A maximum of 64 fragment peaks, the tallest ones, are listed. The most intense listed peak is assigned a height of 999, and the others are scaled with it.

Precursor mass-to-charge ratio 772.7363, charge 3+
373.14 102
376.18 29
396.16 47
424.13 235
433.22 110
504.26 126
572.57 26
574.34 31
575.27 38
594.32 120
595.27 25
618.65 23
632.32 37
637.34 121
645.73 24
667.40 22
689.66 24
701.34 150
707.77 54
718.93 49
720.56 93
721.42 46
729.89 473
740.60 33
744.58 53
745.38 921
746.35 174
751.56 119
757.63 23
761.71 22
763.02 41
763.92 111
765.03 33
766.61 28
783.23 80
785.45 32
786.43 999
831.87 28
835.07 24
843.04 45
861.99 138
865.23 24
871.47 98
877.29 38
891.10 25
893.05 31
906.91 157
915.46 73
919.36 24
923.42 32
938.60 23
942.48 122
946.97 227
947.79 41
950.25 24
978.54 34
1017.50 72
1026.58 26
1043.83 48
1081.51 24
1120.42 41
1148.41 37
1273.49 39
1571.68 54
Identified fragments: 376.18 y_1, 433.22 y_2, 504.26 y_3, 575.27 y_4, 632.32 y_5, 745.38 y_6, 373.14 y_6²⁺, 915.46 y_8, 720.56 y_13²⁺, 861.99 y_16²⁺, 946.97 y_18²⁺, 424.13 b_2, 594.32 b_4, 877.29 b_7, 1273.49 b_11, 637.34 b_11²⁺, 701.34 b_12²⁺, 729.89 b_13²⁺, 1571.68 b_14, 786.43 b_14²⁺, 843.04 b_15²⁺, 871.47 b_16²⁺, 906.91 b_17²⁺, 942.48 b_18²⁺, 1026.58 y_9-NH3, 396.16 a_2, 595.27 b_4 iso1, 746.35 y_6 iso1
Sequences that fit: {"[TMT6plex]-GHP[Oxidation]GP[Oxidation]P[Oxidation]GPP[Oxidation]GEQGLP[Oxidation]GAAGK[TMT6plex]": "more likely than not"}

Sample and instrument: Material from Homo sapiens was analysed. Digestion was done with trypsin. Peptides were fragmented with CID and the spectra were recorded on Orbitrap Fusion. Fragment tolerance: 0.5 m/z.